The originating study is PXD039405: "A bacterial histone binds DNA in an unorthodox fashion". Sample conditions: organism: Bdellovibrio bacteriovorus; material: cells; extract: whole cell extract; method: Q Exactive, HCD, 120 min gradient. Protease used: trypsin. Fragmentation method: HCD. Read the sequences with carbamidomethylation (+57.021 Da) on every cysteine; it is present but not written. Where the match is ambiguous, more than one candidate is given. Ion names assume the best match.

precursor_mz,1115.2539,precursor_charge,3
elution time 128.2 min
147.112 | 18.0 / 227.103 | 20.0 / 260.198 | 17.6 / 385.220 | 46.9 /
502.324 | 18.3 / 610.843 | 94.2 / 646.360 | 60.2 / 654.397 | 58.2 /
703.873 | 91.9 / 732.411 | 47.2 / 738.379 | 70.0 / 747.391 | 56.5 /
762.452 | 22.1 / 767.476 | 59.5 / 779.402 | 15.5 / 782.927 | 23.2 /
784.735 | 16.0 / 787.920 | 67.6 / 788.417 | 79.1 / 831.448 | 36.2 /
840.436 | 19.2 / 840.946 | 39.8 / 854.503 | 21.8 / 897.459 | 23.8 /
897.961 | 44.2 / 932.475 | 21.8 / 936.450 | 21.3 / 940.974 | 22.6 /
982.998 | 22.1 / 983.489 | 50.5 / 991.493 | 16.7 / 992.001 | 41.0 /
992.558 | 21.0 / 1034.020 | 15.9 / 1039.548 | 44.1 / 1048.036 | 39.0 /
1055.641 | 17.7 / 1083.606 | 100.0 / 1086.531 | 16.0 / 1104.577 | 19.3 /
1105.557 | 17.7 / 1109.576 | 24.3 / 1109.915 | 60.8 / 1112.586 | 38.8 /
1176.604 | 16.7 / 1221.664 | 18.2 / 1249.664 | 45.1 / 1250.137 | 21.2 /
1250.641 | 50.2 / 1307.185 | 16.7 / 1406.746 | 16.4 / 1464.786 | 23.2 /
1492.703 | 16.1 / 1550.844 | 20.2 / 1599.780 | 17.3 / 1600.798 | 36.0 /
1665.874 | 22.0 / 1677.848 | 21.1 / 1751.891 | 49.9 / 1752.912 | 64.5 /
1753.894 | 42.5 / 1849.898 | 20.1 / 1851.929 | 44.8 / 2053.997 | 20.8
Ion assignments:
1083.606,b10
610.843,b11++
703.873,b13++
788.417,b15-NH3++
738.379,b14-H2O++
787.920,b15-H2O++
1109.915,precursor-NH3+++ M+1
646.360,b12++
767.476,b7
654.397,b6
747.391,b14++
1250.641,b23++ M+1
1751.891,y15
732.411,y6
385.220,b3
1249.664,y10
897.961,b17++ M+1
1039.548,b20-NH3++
1048.036,b20++
831.448,b16-H2O++
1109.576,precursor-NH3+++
897.459,b17++
940.974,b18++
982.998,b19-NH3++
932.475,b18-NH3++
854.503,b8
1250.137,b23++
992.558,y8
1550.844,y13
1104.577,y9-NH3
840.436,b16++
502.324,y4
147.112,y1
260.198,y2
991.493,b19++
1176.604,b22++
1406.746,b13
Proposed sequence: RIDAVVISTQHADSVSNSTIQEFITEELIK (confidence 0.99)
PTMs: none | Elemental formula: C145H239N39O51 | Precursor mass error: +2.7 ppm | Bonds covered: 21 of 29 | Protein match: S-adenosylmethionine synthase (metK, Q6MPK2) | Residues: 180-209 | Organism: Bdellovibrio bacteriovorus | Measured neutral mass: 3342.740 Da | Order not shown by the fragments: R1-D3, A4-V6, T9-Q10, Q21-E22, T25-E26, E27-L28